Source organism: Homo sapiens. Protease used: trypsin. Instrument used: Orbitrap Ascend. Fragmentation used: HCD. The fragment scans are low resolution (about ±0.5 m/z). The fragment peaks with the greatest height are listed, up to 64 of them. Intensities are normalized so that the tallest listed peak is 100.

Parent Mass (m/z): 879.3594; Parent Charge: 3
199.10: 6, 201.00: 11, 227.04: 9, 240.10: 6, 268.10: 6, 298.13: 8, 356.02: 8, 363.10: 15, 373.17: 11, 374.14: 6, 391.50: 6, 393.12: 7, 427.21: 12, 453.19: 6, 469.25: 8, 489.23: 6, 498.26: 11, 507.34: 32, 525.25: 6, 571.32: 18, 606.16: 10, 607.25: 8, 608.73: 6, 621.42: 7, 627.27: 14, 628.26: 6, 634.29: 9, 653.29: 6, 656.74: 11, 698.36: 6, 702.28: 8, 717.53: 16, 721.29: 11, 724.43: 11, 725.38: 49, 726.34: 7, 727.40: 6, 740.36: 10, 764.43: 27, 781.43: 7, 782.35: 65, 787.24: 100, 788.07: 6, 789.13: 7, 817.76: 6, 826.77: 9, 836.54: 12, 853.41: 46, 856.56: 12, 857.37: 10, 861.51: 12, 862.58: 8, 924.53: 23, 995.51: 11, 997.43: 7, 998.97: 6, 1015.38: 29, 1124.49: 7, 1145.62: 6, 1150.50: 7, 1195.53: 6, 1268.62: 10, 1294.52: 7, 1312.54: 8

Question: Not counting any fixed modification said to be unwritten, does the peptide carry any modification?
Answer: Yes. On the peptide: carbamidomethylation on C4, carbamidomethylation on C5, carbamidomethylation on C22 and a heavy SILAC label on R24.

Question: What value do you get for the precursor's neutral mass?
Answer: The value is 2635.056 Da, the product of (m/z − 1.00728) and 3.

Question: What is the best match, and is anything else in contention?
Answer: FSFC(+57.02)C(+57.02)SPEPEAEAEAAAGPGPC(+57.02)ER(+10.01) (prob. 99%)

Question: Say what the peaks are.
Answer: y8++ (427.21); y10++ (498.26); y4 (571.32); y14++ (698.36); b5 (702.28); b12++ (721.29); y6 (725.38); y6 13C (726.34); y7-H2O (764.43); y7 (782.35); y8 (853.41); y9 or y18++ (924.53); y10 (995.51); b8-H2O (997.43); b8 (1015.38); y11 (1124.49); y12 (1195.53); b11-H2O (1294.52); b11 (1312.54)

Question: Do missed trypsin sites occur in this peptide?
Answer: It has none.